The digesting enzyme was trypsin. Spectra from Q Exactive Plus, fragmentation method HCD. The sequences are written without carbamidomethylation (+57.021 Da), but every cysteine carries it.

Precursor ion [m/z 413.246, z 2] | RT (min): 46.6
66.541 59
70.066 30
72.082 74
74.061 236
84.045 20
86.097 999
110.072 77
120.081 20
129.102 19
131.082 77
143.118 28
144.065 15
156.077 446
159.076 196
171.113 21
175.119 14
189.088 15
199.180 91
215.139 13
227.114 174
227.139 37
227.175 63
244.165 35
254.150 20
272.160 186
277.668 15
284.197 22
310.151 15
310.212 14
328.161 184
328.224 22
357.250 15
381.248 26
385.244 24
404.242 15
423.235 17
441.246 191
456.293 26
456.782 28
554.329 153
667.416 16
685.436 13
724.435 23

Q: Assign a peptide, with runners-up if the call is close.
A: TGLLITAH (confidence 0.99)

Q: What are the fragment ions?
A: 74.06 a1, 86.10 immonium L/I, 110.07 immonium H, 131.08 a2, 143.12 internal GL-CO, 156.08 y1, 159.08 b2, 171.11 internal GL, 199.18 internal LL-CO, 215.14 internal IT, 227.11 y2, 227.18 internal LL, 244.17 a3, 254.15 b3-H2O, 272.16 b3, 277.67 y5++, 284.20 internal GLL, 310.15 y3-H2O, 310.21 internal LIT-H2O, 328.16 y3, 328.22 internal LIT, 357.25 a4, 385.24 b4, 404.24 p-H2O++, 423.24 y4-H2O, 441.25 y4, 554.33 y5, 667.42 y6, 724.44 y7

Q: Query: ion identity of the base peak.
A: It is immonium L/I at m/z 86.097: the immonium ion of leucine or isoleucine.